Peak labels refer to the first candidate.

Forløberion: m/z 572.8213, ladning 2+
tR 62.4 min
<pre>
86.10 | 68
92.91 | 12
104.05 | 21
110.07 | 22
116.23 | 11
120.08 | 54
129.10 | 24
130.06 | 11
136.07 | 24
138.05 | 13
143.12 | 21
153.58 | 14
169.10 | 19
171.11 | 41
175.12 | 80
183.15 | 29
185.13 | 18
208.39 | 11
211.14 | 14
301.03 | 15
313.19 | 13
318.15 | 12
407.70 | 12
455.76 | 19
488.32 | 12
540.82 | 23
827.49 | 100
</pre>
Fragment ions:
175.12  y1
488.32  y4
827.49  y7
171.11  b2
318.15  b3
143.12  a2
540.82  precursor-CH4SO(2+)
183.15  int. PL-CO
211.14  int. PL
86.10  L/I immonium
104.05  M immonium
Proposed peptide: VAM(ox)PLESLLR
Confidence: 90%
Elemental formula: C50H89N13O15S; Calculated monoisotopic mass: 1143.6322 Da; Precursor error: -3.6 ppm; Intensity explained: 59%; Protein's organism: Nitrospira moscoviensis; Order taken from the database: V1-A2, P4-E6, S7-L9

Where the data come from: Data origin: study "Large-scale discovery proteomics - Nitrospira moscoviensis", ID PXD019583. The sample was taken from Nitrospira moscoviensis. Cleavage enzyme: trypsin. Mass spectrometer used: Q Exactive.